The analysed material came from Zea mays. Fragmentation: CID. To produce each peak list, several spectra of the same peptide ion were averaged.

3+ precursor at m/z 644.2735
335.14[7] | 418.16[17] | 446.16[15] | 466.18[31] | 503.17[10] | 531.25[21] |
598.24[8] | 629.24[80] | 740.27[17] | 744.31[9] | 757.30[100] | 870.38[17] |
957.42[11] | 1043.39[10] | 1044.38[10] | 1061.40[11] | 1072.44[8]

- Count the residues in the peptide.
  Peptide length = 16 residues.

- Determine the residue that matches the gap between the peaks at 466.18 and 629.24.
  That is a gap of 163.06, so it matches tyrosine (Y) (residue mass 163.06).

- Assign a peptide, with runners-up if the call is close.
  GSDWLGDQDSIQYMC[Carbamidomethyl]R - 99%

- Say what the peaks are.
  y5 757.30, y4 629.24, y3 466.18, y5-NH3 740.27, y6 870.38, a4 418.16, b4 446.16, b10 1061.40, y7 957.42, b10-NH3 1044.38, b10-H2O 1043.39, y8 1072.44, y2 335.14